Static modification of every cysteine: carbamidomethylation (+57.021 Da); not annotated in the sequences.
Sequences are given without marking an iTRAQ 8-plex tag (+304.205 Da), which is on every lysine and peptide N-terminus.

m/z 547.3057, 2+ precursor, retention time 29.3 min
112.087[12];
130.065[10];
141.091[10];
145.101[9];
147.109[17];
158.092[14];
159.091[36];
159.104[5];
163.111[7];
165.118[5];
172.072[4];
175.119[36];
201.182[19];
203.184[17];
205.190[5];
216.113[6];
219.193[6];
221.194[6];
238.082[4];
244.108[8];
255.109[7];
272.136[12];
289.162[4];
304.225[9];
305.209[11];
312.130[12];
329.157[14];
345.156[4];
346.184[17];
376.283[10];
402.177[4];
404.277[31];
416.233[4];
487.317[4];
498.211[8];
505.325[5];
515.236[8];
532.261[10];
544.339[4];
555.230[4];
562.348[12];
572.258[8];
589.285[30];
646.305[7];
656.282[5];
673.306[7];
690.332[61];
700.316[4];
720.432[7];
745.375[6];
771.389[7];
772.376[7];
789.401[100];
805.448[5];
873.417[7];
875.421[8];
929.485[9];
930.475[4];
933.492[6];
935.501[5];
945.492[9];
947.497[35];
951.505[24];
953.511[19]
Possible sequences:
1. VTGWGNR (almost certain, 99%)
Modified residues: only the fixed ones
Molecular formula: C41[13C]7H76N15[15N]O13
Mass error: -1.3 ppm
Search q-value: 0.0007
Precursor neutral mass: 1092.597 Da
Explained peaks: 690.332 = y6 | 159.091 = imm(W) | 175.119 = y1 | 404.277 = b1 | 589.285 = y5 | 346.184 = y3 | 158.092 = y1-NH3 | 329.157 = y3-NH3 | 112.087 = imm(R-NH3) | 272.136 = y2-NH3 | 562.348 = b3 | 532.261 = y4 | 376.283 = a1 | 244.108 = int. GW | 572.258 = y5-NH3 | 515.236 = y4-NH3 | 673.306 = y6-NH3 | 216.113 = int. GW-CO | 505.325 = b2 | 805.448 = b5 | 402.177 = int. TGWG | 345.156 = int. TGW | 289.162 = y2 | 544.339 = b3-H2O | 487.317 = b2-H2O | 172.072 = int. GN

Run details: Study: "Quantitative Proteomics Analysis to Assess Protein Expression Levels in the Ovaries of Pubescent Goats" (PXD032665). Species sampled: Capra hircus. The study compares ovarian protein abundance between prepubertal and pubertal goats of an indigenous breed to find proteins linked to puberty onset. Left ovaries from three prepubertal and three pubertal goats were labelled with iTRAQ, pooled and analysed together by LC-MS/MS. Sample conditions: strain: Anhui white goat; material: ovary; itraq mix: prepubertal and pubertal ovaries. Cleavage enzyme: trypsin. Mass spectrometer: Q Exactive HF.